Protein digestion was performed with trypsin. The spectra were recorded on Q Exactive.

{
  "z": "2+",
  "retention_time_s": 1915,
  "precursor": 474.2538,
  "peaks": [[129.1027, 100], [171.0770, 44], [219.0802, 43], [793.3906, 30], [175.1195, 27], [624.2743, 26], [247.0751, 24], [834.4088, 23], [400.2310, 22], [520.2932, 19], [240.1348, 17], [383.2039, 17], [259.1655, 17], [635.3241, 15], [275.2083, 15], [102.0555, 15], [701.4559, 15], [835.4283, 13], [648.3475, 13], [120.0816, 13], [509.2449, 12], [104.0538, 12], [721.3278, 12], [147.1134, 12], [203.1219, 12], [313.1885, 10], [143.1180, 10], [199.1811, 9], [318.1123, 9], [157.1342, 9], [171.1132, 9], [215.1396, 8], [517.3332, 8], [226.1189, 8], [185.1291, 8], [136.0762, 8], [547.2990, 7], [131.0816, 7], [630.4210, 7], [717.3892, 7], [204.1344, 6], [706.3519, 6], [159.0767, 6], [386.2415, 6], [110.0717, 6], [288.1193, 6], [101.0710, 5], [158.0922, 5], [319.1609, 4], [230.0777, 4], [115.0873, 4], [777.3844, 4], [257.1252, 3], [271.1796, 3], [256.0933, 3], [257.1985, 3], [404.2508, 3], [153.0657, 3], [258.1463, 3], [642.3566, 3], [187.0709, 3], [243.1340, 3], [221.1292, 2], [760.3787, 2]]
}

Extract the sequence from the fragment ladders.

The precursor ion (m/z 474.2538, charge 2+) has a neutral mass of 946.493 Da.

y ladder, starting at 19.018 for water plus a proton, read from the C-terminus:
y1 175.1195: +156.1017 = R
y3 400.2310: +225.1115 = possibly P + Q (order not shown)
y4 547.2990: +147.0680 = F
y5 648.3475: +101.0485 = T
y6 777.3844: +129.0369 = E
y7 834.4088: +57.0244 = G
Subtracting the last y ion from MH+: 113.09 = L/I

Reading, N- to C-terminus: LGETF<225.1115>R (unresolved stretches are given as masses). L = Leu or Ile.

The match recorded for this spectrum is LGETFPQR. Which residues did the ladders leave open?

225.1115 Da is PQ, whose residues add up to 225.111.
The peptide's calculated mass is 946.487 Da.

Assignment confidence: almost certain
Interpreted peaks: Imm-Q 101.0710 | Imm-E 102.0555 | Imm-F 120.0816 | a2 143.1180 | y1-NH3 158.0922 | b2 171.1132 | y1 175.1195 | y3-NH3 383.2039 | y3 400.2310 | y4 547.2990 | y5 648.3475 | y6 777.3844 | y7 834.4088